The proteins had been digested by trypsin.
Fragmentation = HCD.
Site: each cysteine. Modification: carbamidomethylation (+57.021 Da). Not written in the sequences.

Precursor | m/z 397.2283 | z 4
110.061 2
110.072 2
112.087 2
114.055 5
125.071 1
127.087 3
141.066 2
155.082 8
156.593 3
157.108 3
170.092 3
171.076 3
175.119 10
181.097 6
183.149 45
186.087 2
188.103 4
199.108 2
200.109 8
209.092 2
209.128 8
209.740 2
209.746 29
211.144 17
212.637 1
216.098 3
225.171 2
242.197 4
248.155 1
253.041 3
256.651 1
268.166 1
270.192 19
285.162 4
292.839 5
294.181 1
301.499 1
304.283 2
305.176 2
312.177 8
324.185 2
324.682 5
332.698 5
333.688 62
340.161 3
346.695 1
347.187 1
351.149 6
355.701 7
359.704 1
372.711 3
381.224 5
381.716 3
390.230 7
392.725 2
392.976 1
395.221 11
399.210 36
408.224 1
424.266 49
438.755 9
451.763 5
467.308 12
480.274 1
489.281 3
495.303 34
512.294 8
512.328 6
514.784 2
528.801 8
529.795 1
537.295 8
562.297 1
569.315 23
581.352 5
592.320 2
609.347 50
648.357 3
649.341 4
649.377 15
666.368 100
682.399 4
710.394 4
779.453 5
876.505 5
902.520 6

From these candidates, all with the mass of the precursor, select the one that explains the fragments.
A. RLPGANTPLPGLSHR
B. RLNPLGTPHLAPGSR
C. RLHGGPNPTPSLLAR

Final answer: A, RLPGANTPLPGLSHR.

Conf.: 0.99
Fragment ions: 110.072 -> immonium H; 112.087 -> immonium R-NH3; 127.087 -> b2-NH3++; 155.082 -> internal PG; 156.593 -> y2++; 157.108 -> y1-H2O; 175.119 -> y1; 181.097 -> internal TP-H2O; 183.149 -> internal LP-CO; 186.087 -> internal AN; 188.103 -> internal NT-CO; 199.108 -> internal TP; 200.109 -> y3++; 211.144 -> internal LP; 212.637 -> b4++; 216.098 -> internal NT; 242.197 -> a2; 248.155 -> b5++; 256.651 -> y4++; 268.166 -> internal LPG; 270.192 -> b2; 285.162 -> y5++; 292.839 -> y8+++; 305.176 -> b6++; 312.177 -> y2; 324.682 -> y6-H2O++; 333.688 -> y6++; 340.161 -> internal PGAN; 346.695 -> b7-H2O++; 347.187 -> b7-NH3++; 355.701 -> b7++; 381.224 -> y7-H2O++; 381.716 -> y7-NH3++; 390.230 -> y7++; 392.725 -> precursor-H2O++++; 392.976 -> precursor-NH3++++; 395.221 -> b8-H2O++; 399.210 -> y3; 424.266 -> b4; 438.755 -> y8++; 451.763 -> b9-H2O++; 467.308 -> a5; 480.274 -> y9-H2O++; 489.281 -> y9++; 495.303 -> b5; 512.294 -> y4; 528.801 -> b11-H2O++; 537.295 -> y10-H2O++; 569.315 -> y5; 581.352 -> a6; 592.320 -> b6-NH3; 609.347 -> b6; 648.357 -> y6-H2O; 649.341 -> y6-NH3; 666.368 -> y6; 682.399 -> a7; 710.394 -> b7; 779.453 -> y7; 876.505 -> y8; 902.520 -> b9-H2O